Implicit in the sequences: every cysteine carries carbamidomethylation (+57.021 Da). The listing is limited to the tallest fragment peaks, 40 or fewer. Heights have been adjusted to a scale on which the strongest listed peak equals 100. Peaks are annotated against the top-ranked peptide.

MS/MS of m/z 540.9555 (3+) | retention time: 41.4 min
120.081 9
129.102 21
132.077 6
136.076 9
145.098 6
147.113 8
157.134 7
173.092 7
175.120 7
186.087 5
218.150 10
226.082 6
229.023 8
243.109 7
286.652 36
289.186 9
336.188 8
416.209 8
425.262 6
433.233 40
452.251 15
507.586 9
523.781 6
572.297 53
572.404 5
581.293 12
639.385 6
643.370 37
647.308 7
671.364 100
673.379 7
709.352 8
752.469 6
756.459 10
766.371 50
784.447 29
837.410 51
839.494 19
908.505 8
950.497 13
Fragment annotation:
m/z 147.113: y1 +K
m/z 218.150: y2 +A
m/z 289.186: y3 +A
m/z 145.098: y3++
m/z 452.251: y4 +Y
m/z 581.293: y5 +E
m/z 709.352: y6 +Q
m/z 766.371: y7 +G
m/z 837.410: y8 +A
m/z 950.497: y9 +L
m/z 416.209: b3 +RCV
m/z 572.297: b4 +K(fo)
m/z 286.652: b4++
m/z 671.364: b5 +V
m/z 336.188: b5++
m/z 784.447: b6 +L
m/z 129.102: y1-H2O
m/z 643.370: a5
m/z 756.459: a6
m/z 186.087: GQ internal
m/z 136.076: imm(Y)
Likeliest peptide: RCVK(fo)VLAGQEYAAK
Probability: 85%
Molecular formula: C70H117N21O21S
Mass error: -0.4 ppm
Intensity explained: 74%
Cleavages seen: 11 of 13
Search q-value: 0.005
Organism: Homo sapiens
Precursor neutral mass: 1619.845 Da
Residues the ladder does not order: R1-V3

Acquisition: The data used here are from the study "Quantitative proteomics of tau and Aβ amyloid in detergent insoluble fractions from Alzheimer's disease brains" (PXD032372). The sample was taken from Homo sapiens. Conditions of this sample: material: frontal cortex; clinical group: Alzheimer's disease. Cleaved with trypsin. For these measurements the instrument was Orbitrap Eclipse and fragmentation was done by HCD.